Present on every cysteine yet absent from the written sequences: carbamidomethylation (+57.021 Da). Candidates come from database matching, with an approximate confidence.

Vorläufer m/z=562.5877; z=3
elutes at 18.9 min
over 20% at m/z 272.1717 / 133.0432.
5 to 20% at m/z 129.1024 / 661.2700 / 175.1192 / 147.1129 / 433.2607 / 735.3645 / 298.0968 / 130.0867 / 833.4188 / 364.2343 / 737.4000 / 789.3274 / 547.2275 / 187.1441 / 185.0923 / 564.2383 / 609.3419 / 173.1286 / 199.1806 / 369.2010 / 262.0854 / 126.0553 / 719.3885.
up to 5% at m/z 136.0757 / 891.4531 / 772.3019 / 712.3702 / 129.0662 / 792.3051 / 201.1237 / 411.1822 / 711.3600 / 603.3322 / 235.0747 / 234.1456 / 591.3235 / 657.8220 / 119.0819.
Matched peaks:
  133.0432 imm(C(cam))
  175.1192 y(1)
  199.1806 a(2)
  272.1717 y(2)
  364.2343 b(3)
  369.2010 b(7)(2+)
  547.2275 y(4)
  591.3235 b(6)-H2O
  609.3419 b(6)
  661.2700 y(5)
  719.3885 b(7)-H2O
  737.4000 b(7)
  772.3019 y(6)-NH3
  789.3274 y(6)
Potential peptides:
  LIHTGSQCQNCDPR	0.99
Chemical formula: C66H108N24O24S2 | Intensity explained: 55% | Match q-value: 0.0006 | Protein: High cysteine membrane protein Group 1 (GL50803_0015317, A8BRY1) | Residues: 154-167 | Neutral mass: 1684.741 Da | Specificity: one end was not made by the enzyme | Residues whose order the peaks leave open: L1-H3, T4-S6, C11-D12

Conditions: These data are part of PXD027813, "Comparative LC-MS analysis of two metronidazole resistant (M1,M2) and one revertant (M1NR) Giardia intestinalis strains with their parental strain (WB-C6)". Material from Giardia lamblia ATCC 50803 was analysed. Trophozoites grown to 80% confluence in TYI-S-33, PBS-washed pellets lysed in octyl glucopyranoside/6 M urea, reduced, alkylated, on-filter trypsin digest; label-free 150 min C18 reversed-phase gradient on Q Exactive Plus Orbitrap. Sample conditions: material: trophozoite cells; medium: TYI-S-33; strain: WB-C6; genotype: parental, metronidazole sensitive. Peptides were generated by digestion with trypsin. MS instrument: Q Exactive Plus | fragmentation: HCD.